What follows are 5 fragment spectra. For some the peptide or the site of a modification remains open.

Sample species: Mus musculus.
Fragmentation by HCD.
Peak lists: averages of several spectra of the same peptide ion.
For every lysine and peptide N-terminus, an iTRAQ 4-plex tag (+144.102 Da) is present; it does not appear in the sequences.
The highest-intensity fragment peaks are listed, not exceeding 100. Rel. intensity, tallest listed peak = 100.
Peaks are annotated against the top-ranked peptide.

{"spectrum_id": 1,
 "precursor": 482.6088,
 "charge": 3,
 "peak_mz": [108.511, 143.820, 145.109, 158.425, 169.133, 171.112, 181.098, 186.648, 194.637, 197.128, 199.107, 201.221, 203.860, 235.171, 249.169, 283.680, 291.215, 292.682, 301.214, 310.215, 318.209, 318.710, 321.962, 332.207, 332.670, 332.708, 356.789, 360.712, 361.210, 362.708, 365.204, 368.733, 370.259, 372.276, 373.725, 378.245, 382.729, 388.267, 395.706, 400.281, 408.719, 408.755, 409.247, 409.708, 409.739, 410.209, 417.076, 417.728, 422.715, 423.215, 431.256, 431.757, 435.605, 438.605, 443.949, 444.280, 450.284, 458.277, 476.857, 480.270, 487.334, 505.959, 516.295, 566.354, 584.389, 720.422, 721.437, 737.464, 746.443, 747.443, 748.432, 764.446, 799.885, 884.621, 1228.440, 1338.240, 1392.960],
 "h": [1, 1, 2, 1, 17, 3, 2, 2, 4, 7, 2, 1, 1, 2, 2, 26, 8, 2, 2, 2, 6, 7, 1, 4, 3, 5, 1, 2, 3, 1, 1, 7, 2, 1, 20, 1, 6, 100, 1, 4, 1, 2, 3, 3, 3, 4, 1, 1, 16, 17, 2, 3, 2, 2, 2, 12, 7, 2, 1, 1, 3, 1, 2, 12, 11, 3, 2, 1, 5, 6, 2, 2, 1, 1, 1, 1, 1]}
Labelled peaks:
y1 +K 291.22
y2 +P 388.27
y2^2 194.64
y3 +V 487.33
y4 +P 584.39
b1 +R 301.21
b2 +V 400.28
b3^2 +P 249.17
b4^2 +S[Phospho] 332.67
y2-18 370.26
b4-98 566.35
b4-98^2 283.68
b5-98^2 332.21
b6-98 764.45
b6-98^2 382.73
b6-18^2 422.72
b7-98^2 431.26
int VP-28 169.13
int PT-28 171.11
int PT-18 181.10
int VP 197.13
int PT 199.11
intact tag 145.11
b6-18^2 isotope 423.22
Sequence: RVPS[Phospho]PTPVPK
Estimated confidence: almost certain, 99%
Competing matches: none found

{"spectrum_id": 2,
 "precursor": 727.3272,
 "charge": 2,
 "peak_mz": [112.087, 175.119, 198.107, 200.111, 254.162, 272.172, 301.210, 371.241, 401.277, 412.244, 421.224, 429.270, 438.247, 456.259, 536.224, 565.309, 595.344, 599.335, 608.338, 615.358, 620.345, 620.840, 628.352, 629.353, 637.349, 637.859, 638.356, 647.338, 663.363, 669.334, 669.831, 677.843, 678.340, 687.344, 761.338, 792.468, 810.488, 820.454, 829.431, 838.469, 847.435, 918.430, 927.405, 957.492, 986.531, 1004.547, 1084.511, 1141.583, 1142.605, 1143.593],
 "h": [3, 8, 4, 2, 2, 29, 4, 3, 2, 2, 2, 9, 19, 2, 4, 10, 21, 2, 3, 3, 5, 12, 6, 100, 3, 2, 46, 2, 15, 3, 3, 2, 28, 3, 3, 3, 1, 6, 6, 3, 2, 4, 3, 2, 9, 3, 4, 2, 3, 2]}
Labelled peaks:
y1 +R 175.12
y2 +P 272.17
y4 +PS[Phospho] 536.22
y6 +PQ 761.34
b1 +R 301.21
b2 +Q 429.27
b6 918.43
y2-18 254.16
y4-98 438.25
y6-98 663.36
y8-98 927.41
b2-17 412.24
b4-98 595.34
b6-98 820.45
b8-98 1084.51
a2 401.28
p-98^2 678.34
immonium R-17 112.09
Sequence: RQPS[Phospho]PQPS[Phospho]PR
Estimated confidence: almost certain, 99%
Competing matches: none found

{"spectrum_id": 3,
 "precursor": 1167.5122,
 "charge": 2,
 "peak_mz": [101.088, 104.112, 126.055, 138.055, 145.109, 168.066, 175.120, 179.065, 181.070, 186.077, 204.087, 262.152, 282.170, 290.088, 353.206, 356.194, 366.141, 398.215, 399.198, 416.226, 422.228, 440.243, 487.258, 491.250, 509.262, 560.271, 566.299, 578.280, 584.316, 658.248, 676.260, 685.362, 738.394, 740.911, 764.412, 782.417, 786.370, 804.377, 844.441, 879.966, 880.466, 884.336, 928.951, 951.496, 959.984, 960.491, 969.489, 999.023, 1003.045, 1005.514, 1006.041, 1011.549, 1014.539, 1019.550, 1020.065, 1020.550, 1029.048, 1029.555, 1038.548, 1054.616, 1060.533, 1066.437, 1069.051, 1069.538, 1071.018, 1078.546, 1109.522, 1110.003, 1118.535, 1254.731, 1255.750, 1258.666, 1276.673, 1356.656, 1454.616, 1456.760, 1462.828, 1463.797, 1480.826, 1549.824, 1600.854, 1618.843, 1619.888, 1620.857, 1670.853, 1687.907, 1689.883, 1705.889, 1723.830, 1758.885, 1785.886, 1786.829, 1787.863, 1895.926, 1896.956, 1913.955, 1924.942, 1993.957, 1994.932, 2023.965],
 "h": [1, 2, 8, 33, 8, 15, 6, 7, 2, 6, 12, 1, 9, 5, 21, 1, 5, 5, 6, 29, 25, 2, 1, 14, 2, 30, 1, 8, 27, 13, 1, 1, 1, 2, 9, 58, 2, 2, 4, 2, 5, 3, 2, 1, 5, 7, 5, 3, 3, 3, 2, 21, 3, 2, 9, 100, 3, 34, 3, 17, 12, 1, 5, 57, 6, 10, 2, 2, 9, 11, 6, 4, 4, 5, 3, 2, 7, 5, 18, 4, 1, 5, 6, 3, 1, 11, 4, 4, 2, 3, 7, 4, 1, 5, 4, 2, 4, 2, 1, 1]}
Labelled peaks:
y1 +R 175.12
y2 +S 262.15
y4 +PG 416.23
y5 +A 487.26
y6 +P 584.32
y7 +T 685.36
y8 +P 782.42
y9 +K 1054.62
y11 +SL 1254.73
y13 +PE 1480.83
y13^2 740.91
b1 +H 282.17
b2 +A 353.21
y4-18 398.22
y4-17 399.20
y6-18 566.30
y8-18 764.41
y13-18 1462.83
y13-17 1463.80
b3-98 422.23
p-98^2 1118.54
intact tag 145.11
y11 isotope 1255.75
Sequence: HAS[Phospho]S[Phospho]S[Phospho]PESLKPTPAPGSR
Estimated confidence: highly likely, 95%
Competing matches: none found

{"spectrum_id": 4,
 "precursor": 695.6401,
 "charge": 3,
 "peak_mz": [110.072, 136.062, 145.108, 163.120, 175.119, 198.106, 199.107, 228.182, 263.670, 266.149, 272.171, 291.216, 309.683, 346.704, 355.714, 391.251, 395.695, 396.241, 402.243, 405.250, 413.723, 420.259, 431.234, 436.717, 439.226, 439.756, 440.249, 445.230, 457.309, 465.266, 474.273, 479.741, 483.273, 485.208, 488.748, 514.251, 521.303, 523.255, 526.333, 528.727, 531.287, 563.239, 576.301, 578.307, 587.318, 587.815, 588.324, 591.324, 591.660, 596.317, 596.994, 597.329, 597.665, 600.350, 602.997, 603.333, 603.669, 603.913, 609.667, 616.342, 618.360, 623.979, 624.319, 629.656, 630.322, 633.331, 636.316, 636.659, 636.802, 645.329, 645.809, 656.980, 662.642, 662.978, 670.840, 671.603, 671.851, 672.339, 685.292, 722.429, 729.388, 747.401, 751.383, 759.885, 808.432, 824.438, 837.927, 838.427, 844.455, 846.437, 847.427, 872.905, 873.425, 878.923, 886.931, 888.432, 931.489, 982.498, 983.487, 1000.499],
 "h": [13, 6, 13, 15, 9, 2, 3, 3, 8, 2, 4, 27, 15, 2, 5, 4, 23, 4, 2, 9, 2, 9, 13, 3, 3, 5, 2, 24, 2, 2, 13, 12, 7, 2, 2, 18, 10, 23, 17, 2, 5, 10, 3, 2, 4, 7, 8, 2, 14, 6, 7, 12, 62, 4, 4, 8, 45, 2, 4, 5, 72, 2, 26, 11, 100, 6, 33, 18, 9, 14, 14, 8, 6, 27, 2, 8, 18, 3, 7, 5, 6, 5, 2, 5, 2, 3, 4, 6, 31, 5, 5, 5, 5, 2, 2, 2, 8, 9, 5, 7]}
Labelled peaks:
y1 +K 291.22
y2 +E 420.26
y3 +T 521.30
y4 +P 618.36
y4^2 309.68
y5 +E 747.40
y6 +P 844.46
b2 +RR 457.31
b3 +S[Phospho] 624.32
y2-18 402.24
y4-18 600.35
y5-18 729.39
y6-18^2 413.72
y8-98 1000.50
b3-98 526.33
b3-98^2 263.67
b5-98^2 395.70
b6-98^2 445.23
b6-18^2 485.21
b7-98^2 488.75
b7-18^2 528.73
b10-98^2 685.29
a3 596.32
p-98^3 662.98
intact tag 145.11
Sequence: RRS[Phospho]PS[Phospho]VSS[Phospho]PEPTEK
Estimated confidence: about even, 50%
Competing matches: RRS[Phospho]PS[Phospho]VS[Phospho]SPEPTEK, about even, 40%; RRS[Phospho]PSVS[Phospho]S[Phospho]PEPTEK, less likely, 10%
These differ only in where the modification sits.

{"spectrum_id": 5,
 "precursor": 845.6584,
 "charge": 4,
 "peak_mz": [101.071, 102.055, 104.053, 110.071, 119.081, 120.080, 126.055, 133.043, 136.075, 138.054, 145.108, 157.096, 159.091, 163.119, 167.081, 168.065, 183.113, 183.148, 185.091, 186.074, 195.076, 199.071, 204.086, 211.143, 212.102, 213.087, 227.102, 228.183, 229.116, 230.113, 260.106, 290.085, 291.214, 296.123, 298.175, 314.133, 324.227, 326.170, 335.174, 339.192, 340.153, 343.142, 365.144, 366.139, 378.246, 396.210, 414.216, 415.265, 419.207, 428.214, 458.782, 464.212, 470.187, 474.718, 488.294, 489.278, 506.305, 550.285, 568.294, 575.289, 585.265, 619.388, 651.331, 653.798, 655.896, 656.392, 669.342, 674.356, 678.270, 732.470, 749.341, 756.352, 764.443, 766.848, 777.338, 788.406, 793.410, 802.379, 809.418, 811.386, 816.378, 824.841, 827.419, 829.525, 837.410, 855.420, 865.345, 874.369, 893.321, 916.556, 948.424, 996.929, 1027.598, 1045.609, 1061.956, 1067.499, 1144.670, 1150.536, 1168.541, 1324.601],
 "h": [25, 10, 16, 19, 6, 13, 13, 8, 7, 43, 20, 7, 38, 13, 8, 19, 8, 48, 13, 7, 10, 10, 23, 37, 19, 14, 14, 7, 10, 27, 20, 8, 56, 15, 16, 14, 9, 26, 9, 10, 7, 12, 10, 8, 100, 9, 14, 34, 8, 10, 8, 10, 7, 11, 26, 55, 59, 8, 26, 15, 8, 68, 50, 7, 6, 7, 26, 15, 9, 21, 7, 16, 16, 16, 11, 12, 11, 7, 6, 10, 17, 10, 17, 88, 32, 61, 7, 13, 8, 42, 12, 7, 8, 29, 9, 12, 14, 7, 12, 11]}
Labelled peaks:
y1 +K 291.21
y2 +S 378.25
y3 +Q 506.31
y4 +L 619.39
y5 +L 732.47
y6 +P 829.53
y6^2 415.27
y7 +S 916.56
y7^2 458.78
y9 +VE 1144.67
b2 +GH 339.19
b4 +TQ 568.29
b5 +T 669.34
b5^2 335.17
b6 +W 855.42
b6^2 428.21
b8 +PD 1067.50
b9 +T 1168.54
b13^2 824.84
b14^2 +V 874.37
y3-18 488.29
y3-17 489.28
y8-18 1027.60
b4-18 550.29
b5-18 651.33
b5-18^2 326.17
b6-18 837.41
b6-18^2 419.21
b9-18 1150.54
a6 827.42
int SP-28 157.10
int SP-18 167.08
int PL-28 183.15
int SP 185.09
int PL 211.14
int TQ-18 212.10
int PD 213.09
int PE 227.10
int EV 229.12
int TQ 230.11
int MQ 260.11
int PDT-18 296.12
int SPL 298.18
int PDT 314.13
int PLL 324.23
int PEVMQ 585.27
immonium Q 101.07
immonium E 102.06
immonium M 104.05
immonium H 110.07
immonium W 159.09
intact tag 145.11
Sequence: GHTQTWPDTSS[Phospho]PEVMQTQVESPLLQSK
Estimated confidence: more likely than not, 75%
Competing matches: GHTQTWPDTS[Phospho]SPEVMQTQVESPLLQSK, less likely, 20%
These differ only in where the modification sits.